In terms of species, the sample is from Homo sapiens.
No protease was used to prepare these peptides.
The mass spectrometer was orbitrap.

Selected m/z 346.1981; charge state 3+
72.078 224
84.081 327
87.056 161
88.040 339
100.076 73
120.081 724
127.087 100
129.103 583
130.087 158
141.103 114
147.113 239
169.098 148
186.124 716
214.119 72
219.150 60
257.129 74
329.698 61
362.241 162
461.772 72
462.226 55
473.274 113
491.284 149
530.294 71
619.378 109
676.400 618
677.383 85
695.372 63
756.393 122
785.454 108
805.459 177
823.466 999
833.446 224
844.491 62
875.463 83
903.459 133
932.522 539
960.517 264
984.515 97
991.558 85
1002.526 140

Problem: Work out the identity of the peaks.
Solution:
ion	m/z
imm. K-NH3	84.081
a1	87.056
imm. F	120.081
y1-H2O	129.103
y1-NH3	130.087
y1	147.113
a2	186.124
b2	214.119
y6-H2O++	329.698
y3	362.241
y8++	461.772
y4-H2O	473.274
y4	491.284
y5	619.378
y6	676.400
y7-H2O	805.459
y7	823.466

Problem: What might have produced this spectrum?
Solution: NVFGKESKK
Reliability: near certain, 99%